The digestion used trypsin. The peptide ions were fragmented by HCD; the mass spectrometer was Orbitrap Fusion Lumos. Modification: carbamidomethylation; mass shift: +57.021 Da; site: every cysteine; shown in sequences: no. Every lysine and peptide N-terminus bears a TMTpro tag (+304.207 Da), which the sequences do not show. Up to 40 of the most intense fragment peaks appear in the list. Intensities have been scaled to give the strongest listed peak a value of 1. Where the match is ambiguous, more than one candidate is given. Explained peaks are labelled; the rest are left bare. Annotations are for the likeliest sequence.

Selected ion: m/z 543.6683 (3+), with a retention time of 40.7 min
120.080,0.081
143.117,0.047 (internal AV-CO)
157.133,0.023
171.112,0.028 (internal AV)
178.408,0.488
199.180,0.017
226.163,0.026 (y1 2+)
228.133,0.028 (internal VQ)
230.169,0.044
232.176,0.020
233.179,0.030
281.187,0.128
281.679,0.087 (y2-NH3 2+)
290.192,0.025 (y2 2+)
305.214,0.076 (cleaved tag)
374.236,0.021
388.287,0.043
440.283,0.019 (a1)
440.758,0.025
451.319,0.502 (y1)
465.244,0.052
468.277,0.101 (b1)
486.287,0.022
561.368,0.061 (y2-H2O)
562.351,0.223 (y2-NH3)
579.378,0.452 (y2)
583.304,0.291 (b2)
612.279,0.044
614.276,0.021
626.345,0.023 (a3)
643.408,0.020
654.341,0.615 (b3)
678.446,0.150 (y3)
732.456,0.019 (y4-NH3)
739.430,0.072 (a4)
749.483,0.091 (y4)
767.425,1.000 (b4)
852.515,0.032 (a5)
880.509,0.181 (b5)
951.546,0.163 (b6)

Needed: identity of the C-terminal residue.
Residue: lysine (K).

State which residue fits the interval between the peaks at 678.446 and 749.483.
Delta = 71.037; match: alanine (A) (residue mass 71.037).

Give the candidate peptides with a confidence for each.
YN[Deamidated]ALLAVQK, 0.99

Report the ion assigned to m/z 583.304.
You are looking at b2 at m/z 583.304, which corresponds to the first 2 residues (YN), charge 1+.

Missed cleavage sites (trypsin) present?
None were missed.

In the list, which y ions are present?
y1, y2, y3 and y4.

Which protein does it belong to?
V-type proton ATPase subunit H (ATP6V1H, Q9UI12), residues 450 to 458.